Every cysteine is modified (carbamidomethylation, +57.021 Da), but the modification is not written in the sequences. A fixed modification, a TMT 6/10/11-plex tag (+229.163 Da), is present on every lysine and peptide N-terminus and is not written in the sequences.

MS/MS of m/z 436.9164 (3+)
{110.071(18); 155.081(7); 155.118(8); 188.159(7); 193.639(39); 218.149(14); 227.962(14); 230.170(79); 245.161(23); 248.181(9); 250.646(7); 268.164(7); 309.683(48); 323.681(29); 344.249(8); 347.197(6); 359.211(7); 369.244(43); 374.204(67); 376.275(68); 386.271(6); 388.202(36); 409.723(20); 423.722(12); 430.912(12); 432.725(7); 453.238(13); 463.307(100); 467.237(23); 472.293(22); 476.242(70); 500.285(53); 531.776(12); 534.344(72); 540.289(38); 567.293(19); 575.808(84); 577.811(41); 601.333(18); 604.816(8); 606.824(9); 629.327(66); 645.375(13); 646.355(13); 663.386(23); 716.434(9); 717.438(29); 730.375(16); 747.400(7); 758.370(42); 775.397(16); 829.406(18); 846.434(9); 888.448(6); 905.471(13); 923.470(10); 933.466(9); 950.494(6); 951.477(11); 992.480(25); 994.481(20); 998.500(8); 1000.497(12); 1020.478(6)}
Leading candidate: RMEEASK, 99%
Mods: only the fixed ones; Formula: C49[13C]8H99N13[15N]2O17S; Theoretical neutral mass: 1307.7273 Da; Error: +0.0 ppm; Backbone bonds with an ion: 5 of 6; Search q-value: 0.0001; Measured neutral mass: 1307.727 Da; Residues the ladder does not order: M2-E3
Matched peaks:
463.31,y(2)
230.17,intact tag
534.34,y(3)
376.28,y(1)
629.33,b(3)-NH3
500.29,b(2)-NH3
758.37,b(4)-NH3
193.64,b(1)²⁺
388.20,b(4)²⁺
323.68,b(3)²⁺
467.24,b(6)²⁺
663.39,y(4)
829.41,b(5)-NH3
775.40,b(4)
645.38,y(4)-H2O
905.47,a(6)
646.36,b(3)
453.24,y(6)-H2O²⁺
430.91,precursor-H2O³⁺
423.72,b(5)²⁺
923.47,y(6)
846.43,b(5)
933.47,b(6)
250.65,b(2)-NH3²⁺
747.40,a(4)
386.27,b(1)

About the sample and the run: The sample was sourced from Drosophila melanogaster. Recorded for this sample: material: embryos; time: 18-24 h after egg laying; extract: anti-HA immunoprecipitation; mixed conditions: BRWD3-HA IP and Oregon-R control IP, 3 replicates each. The sample was digested using trypsin. Acquired on Orbitrap Fusion with HCD.